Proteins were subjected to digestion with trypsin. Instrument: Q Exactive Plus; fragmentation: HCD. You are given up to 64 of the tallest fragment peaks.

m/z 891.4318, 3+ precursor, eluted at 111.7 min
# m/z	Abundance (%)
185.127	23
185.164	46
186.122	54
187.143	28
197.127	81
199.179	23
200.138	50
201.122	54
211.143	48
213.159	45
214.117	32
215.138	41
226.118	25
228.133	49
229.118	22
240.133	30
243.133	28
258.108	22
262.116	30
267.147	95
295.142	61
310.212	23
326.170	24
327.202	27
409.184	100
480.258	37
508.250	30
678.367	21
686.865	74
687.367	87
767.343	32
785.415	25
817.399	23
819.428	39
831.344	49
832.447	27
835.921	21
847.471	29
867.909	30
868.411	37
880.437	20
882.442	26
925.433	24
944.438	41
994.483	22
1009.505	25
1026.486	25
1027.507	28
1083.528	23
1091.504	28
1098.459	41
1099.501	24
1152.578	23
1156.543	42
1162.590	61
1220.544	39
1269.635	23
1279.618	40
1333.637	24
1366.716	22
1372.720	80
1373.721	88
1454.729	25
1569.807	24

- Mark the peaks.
  831.344 -> y7, 944.438 -> y8 +I, 1091.504 -> y9 +F, 1220.544 -> y10 +E, 1333.637 -> y11 +I, 817.399 -> y14^2+ +DGK, 867.909 -> y15^2+ +T, 925.433 -> y16^2+ +N(deam), 1026.486 -> y18^2+ +TT, 295.142 -> b2 +FF, 409.184 -> b3 +N, 508.250 -> b4 +V, 880.437 -> y8-CH4SO, 1027.507 -> y9-CH4SO, 1156.543 -> y10-CH4SO, 1269.635 -> y11-CH4SO, 267.147 -> a2, 480.258 -> a4, 327.202 -> int. NVL, 868.411 -> y15^2+ isotope

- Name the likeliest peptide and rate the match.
  FFNVLTTN(deam)TDGKIEFISTM(ox)EGYK (95%)

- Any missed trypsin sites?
  n = 1; after K12.

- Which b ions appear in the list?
  b2, b3 and b4.

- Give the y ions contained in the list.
  y7, y8, y9, y10, y11, y14, y15, y16 and y18.

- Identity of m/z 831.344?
  Ion: y7. m/z: 831.344. Corresponds to the last 7 residues (STMEGYK), charge 1+.